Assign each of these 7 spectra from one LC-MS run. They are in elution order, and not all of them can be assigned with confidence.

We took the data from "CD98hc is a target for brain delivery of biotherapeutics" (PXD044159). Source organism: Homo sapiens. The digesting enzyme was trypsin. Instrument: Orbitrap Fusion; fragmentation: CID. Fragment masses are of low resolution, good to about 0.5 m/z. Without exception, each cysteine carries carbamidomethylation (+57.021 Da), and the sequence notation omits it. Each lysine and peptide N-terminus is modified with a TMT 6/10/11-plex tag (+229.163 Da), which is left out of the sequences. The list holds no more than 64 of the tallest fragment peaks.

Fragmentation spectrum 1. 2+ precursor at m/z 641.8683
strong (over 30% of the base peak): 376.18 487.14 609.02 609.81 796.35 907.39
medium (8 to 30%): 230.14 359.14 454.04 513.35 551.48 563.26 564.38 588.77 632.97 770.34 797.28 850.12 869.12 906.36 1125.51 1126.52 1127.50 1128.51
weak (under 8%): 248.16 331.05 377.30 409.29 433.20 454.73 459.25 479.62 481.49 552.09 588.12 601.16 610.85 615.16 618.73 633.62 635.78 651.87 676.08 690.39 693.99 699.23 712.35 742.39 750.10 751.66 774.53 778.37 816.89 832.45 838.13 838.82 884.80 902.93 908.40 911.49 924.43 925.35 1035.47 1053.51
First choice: no peptide assigned

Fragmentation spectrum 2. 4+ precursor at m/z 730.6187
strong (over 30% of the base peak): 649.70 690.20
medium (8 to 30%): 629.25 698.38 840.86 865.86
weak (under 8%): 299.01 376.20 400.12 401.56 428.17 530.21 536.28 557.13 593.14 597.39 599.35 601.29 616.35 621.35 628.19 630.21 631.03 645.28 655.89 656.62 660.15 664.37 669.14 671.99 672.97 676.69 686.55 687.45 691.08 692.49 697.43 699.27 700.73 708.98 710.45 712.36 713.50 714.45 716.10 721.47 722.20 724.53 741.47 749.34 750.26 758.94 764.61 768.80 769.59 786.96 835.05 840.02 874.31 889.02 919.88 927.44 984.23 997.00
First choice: unknown

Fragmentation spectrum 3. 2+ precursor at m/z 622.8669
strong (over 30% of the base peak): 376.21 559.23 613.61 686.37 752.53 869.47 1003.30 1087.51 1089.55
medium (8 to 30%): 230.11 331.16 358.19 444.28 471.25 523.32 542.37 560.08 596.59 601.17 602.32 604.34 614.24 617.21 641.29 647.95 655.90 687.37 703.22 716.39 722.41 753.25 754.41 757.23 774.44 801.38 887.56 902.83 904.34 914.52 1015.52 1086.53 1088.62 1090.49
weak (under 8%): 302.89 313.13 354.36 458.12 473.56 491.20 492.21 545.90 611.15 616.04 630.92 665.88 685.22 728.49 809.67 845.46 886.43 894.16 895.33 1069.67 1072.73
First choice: LQAGSDLRR, 55%
Peak assignments:
m/z 331.16: y2+
m/z 444.28: y3+
m/z 559.23: y4+
m/z 703.22: y6+
m/z 774.44: y7+
m/z 471.25: b2+
m/z 542.37: b3+
m/z 686.37: b5+
m/z 801.38: b6+
m/z 914.52: b7+
m/z 313.13: y2-H2O+
m/z 886.43: a7+
m/z 613.61: p-H2O++
m/z 560.08: y4+ 13C
m/z 687.37: b5+ 13C

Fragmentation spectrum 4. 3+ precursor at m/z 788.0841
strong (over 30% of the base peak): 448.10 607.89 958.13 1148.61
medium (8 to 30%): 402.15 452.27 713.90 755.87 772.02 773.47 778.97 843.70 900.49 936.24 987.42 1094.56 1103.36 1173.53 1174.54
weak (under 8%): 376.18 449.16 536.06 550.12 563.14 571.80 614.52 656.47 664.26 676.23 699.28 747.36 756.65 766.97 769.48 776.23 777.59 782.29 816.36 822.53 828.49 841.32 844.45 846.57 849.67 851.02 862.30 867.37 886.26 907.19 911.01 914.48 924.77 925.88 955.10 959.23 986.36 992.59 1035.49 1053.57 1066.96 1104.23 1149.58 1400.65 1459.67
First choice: unidentified

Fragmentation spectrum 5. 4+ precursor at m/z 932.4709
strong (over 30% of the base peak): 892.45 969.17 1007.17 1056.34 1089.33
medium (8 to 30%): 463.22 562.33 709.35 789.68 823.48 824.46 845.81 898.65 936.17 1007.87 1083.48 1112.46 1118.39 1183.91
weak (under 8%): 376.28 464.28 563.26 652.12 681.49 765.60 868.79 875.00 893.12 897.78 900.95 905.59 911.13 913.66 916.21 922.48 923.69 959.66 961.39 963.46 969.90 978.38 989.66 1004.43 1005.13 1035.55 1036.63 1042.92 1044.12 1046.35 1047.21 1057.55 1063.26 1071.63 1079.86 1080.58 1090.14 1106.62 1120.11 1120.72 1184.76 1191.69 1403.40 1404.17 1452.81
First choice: QGSATDNVCHLFAEHDPEQPASAIVNFVSK, 90%
Peak assignments:
m/z 376.28: y1+
m/z 463.22: y2+
m/z 562.33: y3+
m/z 709.35: y4+
m/z 823.48: y5+
m/z 922.48: y6+
m/z 1035.55: y7+
m/z 1106.62: y8+
m/z 681.49: y11++
m/z 916.21: y15++
m/z 1183.91: b19++
m/z 789.68: b19+++
m/z 845.81: b21+++
m/z 1452.81: b25++
m/z 969.17: b25+++
m/z 1089.33: b28+++
m/z 905.59: y6-NH3+
m/z 936.17: y23-H2O+++ or b24+++
m/z 464.28: y2+ 13C
m/z 563.26: y3+ 13C
m/z 824.46: y5+ 13C
m/z 1036.63: y7+ 13C

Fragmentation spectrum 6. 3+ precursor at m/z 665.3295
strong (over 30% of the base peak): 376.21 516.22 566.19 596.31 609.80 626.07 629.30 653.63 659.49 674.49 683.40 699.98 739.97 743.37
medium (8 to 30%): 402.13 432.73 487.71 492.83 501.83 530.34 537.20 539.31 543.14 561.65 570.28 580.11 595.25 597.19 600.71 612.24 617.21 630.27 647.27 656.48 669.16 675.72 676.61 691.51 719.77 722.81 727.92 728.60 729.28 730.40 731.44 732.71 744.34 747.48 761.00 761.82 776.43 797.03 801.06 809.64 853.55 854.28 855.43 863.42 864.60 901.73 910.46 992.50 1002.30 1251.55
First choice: unassigned

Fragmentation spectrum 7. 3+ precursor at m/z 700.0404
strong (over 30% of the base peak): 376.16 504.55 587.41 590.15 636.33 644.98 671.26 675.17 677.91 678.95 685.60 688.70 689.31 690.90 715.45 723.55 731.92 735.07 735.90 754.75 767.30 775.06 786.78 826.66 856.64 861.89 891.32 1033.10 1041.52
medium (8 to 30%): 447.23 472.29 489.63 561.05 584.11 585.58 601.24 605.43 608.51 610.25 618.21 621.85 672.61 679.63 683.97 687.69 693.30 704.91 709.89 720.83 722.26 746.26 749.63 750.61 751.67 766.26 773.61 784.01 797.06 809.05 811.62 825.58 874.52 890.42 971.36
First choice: unknown